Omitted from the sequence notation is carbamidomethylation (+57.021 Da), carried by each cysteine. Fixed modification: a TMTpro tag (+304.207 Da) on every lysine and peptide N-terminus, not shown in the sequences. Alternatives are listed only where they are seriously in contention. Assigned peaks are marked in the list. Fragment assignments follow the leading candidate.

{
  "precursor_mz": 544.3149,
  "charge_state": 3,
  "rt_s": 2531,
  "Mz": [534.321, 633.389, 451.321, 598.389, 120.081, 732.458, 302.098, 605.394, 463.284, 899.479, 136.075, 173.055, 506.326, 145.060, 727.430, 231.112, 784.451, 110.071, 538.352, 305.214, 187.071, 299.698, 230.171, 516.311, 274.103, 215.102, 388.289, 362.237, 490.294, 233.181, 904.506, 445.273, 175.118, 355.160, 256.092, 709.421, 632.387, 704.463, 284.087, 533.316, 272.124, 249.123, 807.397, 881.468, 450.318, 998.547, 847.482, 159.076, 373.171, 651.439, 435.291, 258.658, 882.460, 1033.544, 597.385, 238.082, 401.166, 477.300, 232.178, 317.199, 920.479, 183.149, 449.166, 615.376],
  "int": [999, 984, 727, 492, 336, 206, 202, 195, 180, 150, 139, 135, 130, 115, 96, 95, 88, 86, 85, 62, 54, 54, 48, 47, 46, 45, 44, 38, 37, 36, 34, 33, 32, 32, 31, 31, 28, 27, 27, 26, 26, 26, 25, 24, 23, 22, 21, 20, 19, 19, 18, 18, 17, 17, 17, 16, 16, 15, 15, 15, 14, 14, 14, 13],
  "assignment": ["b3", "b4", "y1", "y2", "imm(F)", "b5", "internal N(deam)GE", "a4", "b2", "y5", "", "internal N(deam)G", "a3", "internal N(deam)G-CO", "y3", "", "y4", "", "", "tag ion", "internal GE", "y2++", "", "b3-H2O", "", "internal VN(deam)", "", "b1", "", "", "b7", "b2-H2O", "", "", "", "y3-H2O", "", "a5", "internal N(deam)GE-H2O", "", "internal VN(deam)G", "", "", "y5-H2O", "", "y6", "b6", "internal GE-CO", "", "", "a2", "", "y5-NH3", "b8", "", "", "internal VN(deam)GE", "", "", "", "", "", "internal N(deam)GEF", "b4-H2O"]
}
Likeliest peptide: GTAVVN(deam)GEFK (prob. 99%)
Modifications: deamidation on N6
Chemical formula: C61[13C]14H121N13[15N]4O22
Precursor error: +0.3 ppm
Intensity explained: 85%
Bonds covered: 9 of 9
From protein: Thioredoxin-dependent peroxide reductase, mitochondrial (PRDX3, P30048)
Protein positions: 74-83
Organism: Homo sapiens
Measured neutral mass: 1629.923 Da

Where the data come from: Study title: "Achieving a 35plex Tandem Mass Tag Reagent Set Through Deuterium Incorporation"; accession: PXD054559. Derived from Homo sapiens. The sample: material: cells. The proteins were cleaved with trypsin. Ion dissociation was performed by HCD.